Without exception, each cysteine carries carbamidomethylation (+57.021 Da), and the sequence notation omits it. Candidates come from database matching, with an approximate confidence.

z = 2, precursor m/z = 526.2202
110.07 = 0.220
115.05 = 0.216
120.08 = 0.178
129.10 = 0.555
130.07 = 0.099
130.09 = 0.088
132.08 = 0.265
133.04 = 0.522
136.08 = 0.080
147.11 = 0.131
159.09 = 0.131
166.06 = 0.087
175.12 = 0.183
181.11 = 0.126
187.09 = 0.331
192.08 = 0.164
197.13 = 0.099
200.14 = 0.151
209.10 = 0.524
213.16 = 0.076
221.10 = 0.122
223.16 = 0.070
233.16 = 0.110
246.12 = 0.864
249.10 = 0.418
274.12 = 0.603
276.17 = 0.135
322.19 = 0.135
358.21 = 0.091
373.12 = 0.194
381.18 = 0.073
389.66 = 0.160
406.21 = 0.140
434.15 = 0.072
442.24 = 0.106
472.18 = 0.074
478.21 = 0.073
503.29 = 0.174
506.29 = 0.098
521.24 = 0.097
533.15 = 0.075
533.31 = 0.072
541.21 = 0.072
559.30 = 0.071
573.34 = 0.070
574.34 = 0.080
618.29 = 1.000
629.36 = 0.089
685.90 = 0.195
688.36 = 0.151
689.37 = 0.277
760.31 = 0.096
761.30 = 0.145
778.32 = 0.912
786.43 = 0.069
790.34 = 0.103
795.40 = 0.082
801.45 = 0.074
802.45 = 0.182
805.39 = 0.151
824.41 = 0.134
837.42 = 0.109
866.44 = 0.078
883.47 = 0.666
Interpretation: SWCPDCVK (prob. 0.99)
Calculated monoisotopic mass: 1050.4263 Da | Explained intensity: 45% | Neutral mass: 1050.426 Da
Fragment matches: y(1)-H2O at 129.10, y(1)-NH3 at 130.09, immonium C(cam) at 133.04, y(1) at 147.11, immonium W at 159.09, a(2) at 246.12, b(2) at 274.12, int. CPD at 373.12, y(6)²⁺ at 389.66, y(3) at 406.21, b(3) at 434.15, int. PDCV at 472.18, y(4) at 521.24, int. CPDC at 533.15, y(5) at 618.29, y(6)-H2O at 760.31, y(6)-NH3 at 761.30, y(6) at 778.32

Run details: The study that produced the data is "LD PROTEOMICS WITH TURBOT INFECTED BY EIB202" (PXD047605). The sample originates from Scophthalmus maximus. Sample details: material: liver lipid droplets; time: 48 hours post-injection; treatment: PBS injection (control). Proteins were subjected to digestion with trypsin. Measured on Q Exactive HF (HCD).